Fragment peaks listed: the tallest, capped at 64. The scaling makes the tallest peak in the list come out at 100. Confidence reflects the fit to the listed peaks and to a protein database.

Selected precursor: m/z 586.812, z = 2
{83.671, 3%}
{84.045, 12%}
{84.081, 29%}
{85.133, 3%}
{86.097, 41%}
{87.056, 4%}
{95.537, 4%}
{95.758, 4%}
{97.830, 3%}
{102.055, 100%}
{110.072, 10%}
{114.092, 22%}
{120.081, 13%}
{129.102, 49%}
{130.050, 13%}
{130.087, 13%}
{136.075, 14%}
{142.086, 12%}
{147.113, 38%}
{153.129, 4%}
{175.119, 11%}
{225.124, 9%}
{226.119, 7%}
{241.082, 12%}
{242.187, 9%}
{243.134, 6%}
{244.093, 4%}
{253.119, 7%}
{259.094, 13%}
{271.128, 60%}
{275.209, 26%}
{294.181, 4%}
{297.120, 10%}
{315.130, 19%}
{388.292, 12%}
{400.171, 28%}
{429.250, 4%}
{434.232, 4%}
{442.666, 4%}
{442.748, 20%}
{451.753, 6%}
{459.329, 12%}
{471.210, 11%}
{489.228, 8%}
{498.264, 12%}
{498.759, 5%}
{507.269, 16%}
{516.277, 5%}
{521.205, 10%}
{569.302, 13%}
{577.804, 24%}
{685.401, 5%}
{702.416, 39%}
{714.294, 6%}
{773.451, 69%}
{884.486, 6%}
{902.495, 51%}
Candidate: [Formyl]-IEEANEALKK (confidence 0.85)
Modified residues: formylation on the N-terminus | Elemental formula: C50H85N13O19 | Calculated mass: 1171.6085 Da | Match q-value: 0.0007 | Protein match: Small ribosomal subunit protein uS2 (rpsB, A5FJG9) | Protein positions: 51-60 | Organism: Flavobacterium johnsoniae | Order not shown by the fragments: N5-E6
Matched peaks:
immonium E-H2O	84.045
immonium K-NH3	84.081
immonium L/I	86.097
immonium N	87.056
immonium E	102.055
a1	114.092
y1-H2O	129.102
y1-NH3	130.087
b1	142.086
y1	147.113
int. EE-H2O	241.082
int. LK	242.187
a2	243.134
int. NE	244.093
b2-H2O	253.119
int. EE	259.094
b2	271.128
y2	275.209
int. EAN-H2O	297.120
int. EAN	315.130
y3	388.292
b3	400.171
y8-H2O^2+	442.748
y8^2+	451.753
y4	459.329
b4	471.210
y9-H2O^2+	507.269
y9^2+	516.277
precursor-H2O^2+	577.804
y6	702.416
b6	714.294
y7	773.451
y8-H2O	884.486
y8	902.495

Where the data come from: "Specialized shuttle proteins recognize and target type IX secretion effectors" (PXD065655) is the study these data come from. Derived from Flavobacterium johnsoniae. Recorded for this sample: strain: CJ1827 (streptomycin-resistant derivative of ATCC 17061); material: cell lysate; medium: Casitone Yeast Extract (CYE); extract: anti-GFP co-immunoprecipitation after DSSO cross-linking. The sample was digested using trypsin. Note that the instrument was Q Exactive Plus. Fragments with a clear isotope pattern were recalculated as singly charged ions.